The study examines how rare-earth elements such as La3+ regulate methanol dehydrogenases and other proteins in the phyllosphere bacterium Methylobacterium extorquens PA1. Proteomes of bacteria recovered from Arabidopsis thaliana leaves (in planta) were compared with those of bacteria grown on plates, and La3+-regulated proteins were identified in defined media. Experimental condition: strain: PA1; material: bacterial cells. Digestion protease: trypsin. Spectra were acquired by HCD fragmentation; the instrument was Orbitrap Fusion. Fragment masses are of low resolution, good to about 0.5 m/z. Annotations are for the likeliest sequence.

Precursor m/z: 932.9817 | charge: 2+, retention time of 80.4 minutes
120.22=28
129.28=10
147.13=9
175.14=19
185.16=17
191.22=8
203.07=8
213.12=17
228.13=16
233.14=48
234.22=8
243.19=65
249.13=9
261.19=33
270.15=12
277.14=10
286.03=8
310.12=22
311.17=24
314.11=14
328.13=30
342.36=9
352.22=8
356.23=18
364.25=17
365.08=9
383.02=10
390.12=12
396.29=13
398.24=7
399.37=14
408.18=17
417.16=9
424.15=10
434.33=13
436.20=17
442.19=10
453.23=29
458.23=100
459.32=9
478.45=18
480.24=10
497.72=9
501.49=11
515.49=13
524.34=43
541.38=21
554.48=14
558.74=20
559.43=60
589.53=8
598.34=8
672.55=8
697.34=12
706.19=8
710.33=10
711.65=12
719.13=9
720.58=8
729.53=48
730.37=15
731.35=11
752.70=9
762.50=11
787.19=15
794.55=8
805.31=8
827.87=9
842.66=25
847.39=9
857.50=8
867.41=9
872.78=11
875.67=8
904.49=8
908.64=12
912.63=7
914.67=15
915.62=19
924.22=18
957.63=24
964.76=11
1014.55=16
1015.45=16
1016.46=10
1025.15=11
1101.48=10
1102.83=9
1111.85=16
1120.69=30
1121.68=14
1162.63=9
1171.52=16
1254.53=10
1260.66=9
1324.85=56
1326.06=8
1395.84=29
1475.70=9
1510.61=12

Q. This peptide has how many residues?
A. The peptide is 18 residues long.

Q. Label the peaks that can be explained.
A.
  175.14 y1 +R
  458.23 y4 +PSV
  559.43 y5 +T
  672.55 y6 +L
  729.53 y7 +G
  842.66 y8 +L
  957.63 y9 +D
  1120.69 y10 +Y
  1324.85 y12 +GF
  1395.84 y13 +A
  129.28 b2 +GA
  243.19 b3 +N
  356.23 b4 +L
  541.38 b6 +NA
  598.34 b7 +G
  908.64 b9 +FY
  453.23 b5-NH3
  524.34 b6-NH3
  924.22 parent-H2O^2+
  120.22 imm. F
  459.32 y4 M+1
  730.37 y7 M+1
  1121.68 y10 M+1

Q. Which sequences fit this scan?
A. GANLNAGFYDLGLTPSVR [0.99]

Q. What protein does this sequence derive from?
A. Putative lipase/esterase (TK0001_2585, A0A1P8QSG2), residues 190 to 207 (other genes whose proteins hold it: 1).

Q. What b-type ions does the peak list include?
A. b2, b3, b4, b6, b7 and b9.